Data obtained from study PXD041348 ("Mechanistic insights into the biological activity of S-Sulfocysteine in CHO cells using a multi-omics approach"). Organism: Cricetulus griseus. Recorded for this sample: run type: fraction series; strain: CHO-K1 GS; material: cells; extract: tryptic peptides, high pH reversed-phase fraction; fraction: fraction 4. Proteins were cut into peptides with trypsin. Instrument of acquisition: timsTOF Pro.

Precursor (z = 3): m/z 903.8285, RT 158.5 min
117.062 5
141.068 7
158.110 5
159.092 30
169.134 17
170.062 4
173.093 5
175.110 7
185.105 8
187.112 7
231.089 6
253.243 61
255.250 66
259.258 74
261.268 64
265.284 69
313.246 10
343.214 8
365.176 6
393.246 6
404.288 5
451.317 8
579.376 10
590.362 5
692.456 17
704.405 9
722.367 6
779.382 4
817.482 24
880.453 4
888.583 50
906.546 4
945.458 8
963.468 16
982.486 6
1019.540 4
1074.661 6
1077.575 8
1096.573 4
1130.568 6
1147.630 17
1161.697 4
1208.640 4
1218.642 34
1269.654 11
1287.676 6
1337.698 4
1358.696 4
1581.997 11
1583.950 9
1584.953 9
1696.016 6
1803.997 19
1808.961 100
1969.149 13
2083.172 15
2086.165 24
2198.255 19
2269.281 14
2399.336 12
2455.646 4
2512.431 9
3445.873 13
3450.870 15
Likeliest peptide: [TMTpro]-VWNISDQAC[Carbamidomethyl]AVSWPVLQK[TMTpro] (near certain)
Monoisotopic mass: 2708.4605 Da
Error: +1.2 ppm
Bond coverage: 12 of 17
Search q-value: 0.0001
Observed mass: 2708.464 Da
Assigned peaks: [(159.092, "imm. W"), (404.288, "b1"), (451.317, "y1"), (579.376, "y2"), (590.362, "b2"), (692.456, "y3"), (704.405, "b3"), (817.482, "b4"), (888.583, "y5"), (1019.540, "b6"), (1074.661, "y6"), (1130.568, "b7-NH3"), (1161.697, "y7"), (1218.642, "b8")]